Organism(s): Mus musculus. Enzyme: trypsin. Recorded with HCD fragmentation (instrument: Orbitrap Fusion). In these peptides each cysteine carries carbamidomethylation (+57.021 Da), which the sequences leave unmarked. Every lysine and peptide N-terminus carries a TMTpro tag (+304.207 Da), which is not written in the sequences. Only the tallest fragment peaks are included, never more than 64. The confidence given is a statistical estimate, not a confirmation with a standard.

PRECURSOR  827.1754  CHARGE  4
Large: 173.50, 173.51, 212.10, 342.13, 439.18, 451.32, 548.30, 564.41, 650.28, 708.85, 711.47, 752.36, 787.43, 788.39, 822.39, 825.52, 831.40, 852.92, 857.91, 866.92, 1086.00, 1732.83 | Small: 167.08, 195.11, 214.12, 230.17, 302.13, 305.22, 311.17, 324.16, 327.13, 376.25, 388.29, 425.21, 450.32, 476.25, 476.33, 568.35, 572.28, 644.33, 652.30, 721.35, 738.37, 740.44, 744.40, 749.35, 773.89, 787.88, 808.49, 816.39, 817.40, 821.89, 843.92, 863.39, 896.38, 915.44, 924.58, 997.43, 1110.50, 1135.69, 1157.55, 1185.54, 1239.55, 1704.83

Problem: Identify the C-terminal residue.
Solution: K (lysine).

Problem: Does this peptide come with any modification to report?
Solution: None to report.

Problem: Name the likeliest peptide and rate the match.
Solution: AGDGRPCPTAESASAPPEDPNVNFLK
How sure: 99%

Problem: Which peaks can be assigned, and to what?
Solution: 195.11: int. PP; 212.10: int. PN; 214.12: int. NV; 302.13: int. TAE; 305.22: tag ion; 311.17: int. PNV; 324.16: int. PPE; 327.13: int. DPN; 342.13: int. PED; 376.25: b1; 425.21: int. PNVN; 439.18: int. PPED; 451.32: y1; 548.30: b3; 564.41: y2; 568.35: y7++; 572.28: int. PNVNF; 644.33: b10++; 650.28: int. PPEDPN; 652.30: int. PEDPNV; 708.85: b11++; 711.47: y3; 744.40: b5-NH3; 752.36: b12++; 787.43: y11++; 787.88: b13++; 788.39: b13++ iso1; 808.49: y4-NH3; 822.39: b14-H2O++; 825.52: y4; 831.40: b14++; 857.91: b15-H2O++; 866.92: b15++; 915.44: b16++; 924.58: y5; 1086.00: b19++; 1135.69: y7; 1704.83: a15; 1732.83: b15

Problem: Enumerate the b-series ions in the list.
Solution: b1, b3, b10, b11, b12, b13, b14, b15, b16 and b19.

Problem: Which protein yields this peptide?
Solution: Sequestosome-1 (Sqstm1, Q64337), residues 213 to 238.